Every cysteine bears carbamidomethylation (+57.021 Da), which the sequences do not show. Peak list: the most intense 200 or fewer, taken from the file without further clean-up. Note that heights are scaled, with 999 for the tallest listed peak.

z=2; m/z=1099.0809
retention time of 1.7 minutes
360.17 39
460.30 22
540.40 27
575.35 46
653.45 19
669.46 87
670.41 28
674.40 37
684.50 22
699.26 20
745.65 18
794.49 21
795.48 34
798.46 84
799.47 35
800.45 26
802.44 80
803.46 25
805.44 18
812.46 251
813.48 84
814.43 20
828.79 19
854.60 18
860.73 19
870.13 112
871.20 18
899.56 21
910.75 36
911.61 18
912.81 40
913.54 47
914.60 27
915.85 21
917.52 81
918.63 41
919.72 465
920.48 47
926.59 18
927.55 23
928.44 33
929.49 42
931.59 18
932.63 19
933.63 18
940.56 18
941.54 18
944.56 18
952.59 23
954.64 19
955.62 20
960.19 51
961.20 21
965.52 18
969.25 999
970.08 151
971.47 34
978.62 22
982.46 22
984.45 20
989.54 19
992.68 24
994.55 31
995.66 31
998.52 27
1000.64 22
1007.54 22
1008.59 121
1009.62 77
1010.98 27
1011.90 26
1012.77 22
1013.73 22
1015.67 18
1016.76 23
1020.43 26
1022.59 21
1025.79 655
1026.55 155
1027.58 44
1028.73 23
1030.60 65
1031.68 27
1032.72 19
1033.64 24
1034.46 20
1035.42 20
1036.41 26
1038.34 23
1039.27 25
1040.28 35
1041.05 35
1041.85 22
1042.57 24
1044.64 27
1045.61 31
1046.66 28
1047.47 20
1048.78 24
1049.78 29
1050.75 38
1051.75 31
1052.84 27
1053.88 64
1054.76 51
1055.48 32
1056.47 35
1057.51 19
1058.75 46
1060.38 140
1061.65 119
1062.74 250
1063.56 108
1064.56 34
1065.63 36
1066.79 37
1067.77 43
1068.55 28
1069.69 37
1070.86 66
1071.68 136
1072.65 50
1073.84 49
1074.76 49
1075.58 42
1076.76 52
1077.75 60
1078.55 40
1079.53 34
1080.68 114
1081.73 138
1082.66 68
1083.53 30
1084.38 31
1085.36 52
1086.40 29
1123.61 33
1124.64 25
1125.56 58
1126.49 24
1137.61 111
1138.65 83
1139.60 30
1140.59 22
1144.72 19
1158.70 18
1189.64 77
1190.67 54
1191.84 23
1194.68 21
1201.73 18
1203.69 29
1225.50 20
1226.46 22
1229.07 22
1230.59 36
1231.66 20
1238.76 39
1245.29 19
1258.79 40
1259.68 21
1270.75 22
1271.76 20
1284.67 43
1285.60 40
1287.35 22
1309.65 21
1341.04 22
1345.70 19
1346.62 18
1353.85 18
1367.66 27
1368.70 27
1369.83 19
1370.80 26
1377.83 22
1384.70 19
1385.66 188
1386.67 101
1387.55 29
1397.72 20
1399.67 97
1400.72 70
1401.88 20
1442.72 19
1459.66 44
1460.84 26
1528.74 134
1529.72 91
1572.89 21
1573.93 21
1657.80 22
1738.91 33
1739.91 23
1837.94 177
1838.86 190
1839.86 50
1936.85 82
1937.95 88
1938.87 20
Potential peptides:
#1 AILVE[Methyl]SGQPVEFDEPLVVIE [outside chance]
Observed mass: 2196.147 Da
Peak assignments: 360.17 y3 | 669.46 y6 | 798.46 y7 | 913.54 y8 | 1060.38 y9 | 1189.64 y10 | 1385.66 y12 | 1657.80 y15 | 540.40 b5 | 812.46 b8 | 1008.59 b10 | 1137.61 b11 | 1284.67 b12 | 1399.67 b13 | 1528.74 b14 | 1738.91 b16 | 1837.94 b17 | 1042.57 y9-18 | 1367.66 y12-18 | 794.49 b8-18 | 795.48 b8-17 | 670.41 y6+i | 799.47 y7+i | 813.48 b8+i | 914.60 y8+i | 1009.62 b10+i | 1138.65 b11+i | 1190.67 y10+i | 1285.60 b12+i | 1386.67 y12+i | 1400.72 b13+i | 1529.72 b14+i | 1739.91 b16+i | 1838.86 b17+i

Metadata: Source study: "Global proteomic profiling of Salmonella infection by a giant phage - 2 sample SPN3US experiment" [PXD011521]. Digestion enzyme: trypsin. The mass spectrometer was LTQ Orbitrap Velos. The fragment scans are low resolution (about ±0.5 m/z).